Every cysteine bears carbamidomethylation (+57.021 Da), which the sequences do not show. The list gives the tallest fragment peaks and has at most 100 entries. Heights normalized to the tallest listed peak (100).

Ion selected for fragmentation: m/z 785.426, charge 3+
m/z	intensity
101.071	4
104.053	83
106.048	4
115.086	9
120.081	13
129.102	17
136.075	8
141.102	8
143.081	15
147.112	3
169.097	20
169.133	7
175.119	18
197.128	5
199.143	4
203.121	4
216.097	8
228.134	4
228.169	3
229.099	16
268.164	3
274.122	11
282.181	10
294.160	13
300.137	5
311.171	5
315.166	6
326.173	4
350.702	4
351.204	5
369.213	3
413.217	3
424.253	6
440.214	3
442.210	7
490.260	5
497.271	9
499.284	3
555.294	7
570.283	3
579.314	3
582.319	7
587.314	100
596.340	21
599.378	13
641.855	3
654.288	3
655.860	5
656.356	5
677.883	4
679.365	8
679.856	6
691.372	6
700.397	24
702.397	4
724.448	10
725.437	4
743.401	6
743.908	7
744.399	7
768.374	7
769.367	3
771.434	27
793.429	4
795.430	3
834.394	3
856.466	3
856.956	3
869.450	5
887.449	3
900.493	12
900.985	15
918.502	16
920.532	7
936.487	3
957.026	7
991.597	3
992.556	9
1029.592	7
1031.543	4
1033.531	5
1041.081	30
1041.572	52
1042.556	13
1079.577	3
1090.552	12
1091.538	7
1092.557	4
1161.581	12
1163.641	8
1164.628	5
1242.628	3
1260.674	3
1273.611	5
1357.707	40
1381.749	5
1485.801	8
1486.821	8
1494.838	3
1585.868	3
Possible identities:
1) AAMPALSQVKPVAGDFALPSIDR (almost certain, 99%)
Modifications: none
Explained intensity: 66%
Backbone bonds with an ion: 16 of 22
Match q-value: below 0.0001
Marked peaks: 175.119 is y1 | 490.260 is y4 | 587.314 is y5 | 294.160 is y5^2+ | 700.397 is y6 | 350.702 is y6^2+ | 771.434 is y7 | 918.502 is y8 | 1033.531 is y9 | 1090.552 is y10 | 1161.581 is y11 | 1357.707 is y13 | 679.365 is y13^2+ | 1485.801 is y14 | 743.401 is y14^2+ | 900.493 is y17^2+ | 957.026 is y18^2+ | 992.556 is y19^2+ | 1041.081 is y20^2+ | 143.081 is b2 | 274.122 is b3 | 442.210 is b5 | 555.294 is b6 | 869.450 is b9 | 499.284 is b10^2+ | 570.283 is y5-17 | 115.086 is a2 | 141.102 is internal PA-28 | 169.097 is internal PA | 169.133 is internal PV-28 | 197.128 is internal PV | 216.097 is internal SQ | 228.134 is internal QV | 228.169 is internal VK | 229.099 is internal MP | 268.164 is internal PVA | 282.181 is internal PAL | 300.137 is internal AMP | 315.166 is internal SQV | 369.213 is internal PALS | 413.217 is internal MPAL | 440.214 is internal PVAGD | 497.271 is internal PALSQ | 596.340 is internal PALSQV | 101.071 is imm. Q | 104.053 is imm. M | 120.081 is imm. F | 743.908 is y14^2+ M+1

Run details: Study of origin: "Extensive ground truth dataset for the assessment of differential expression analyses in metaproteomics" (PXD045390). Proteins were subjected to digestion with trypsin. Tandem mass spectra were obtained on Orbitrap Exploris 480 by means of HCD fragmentation.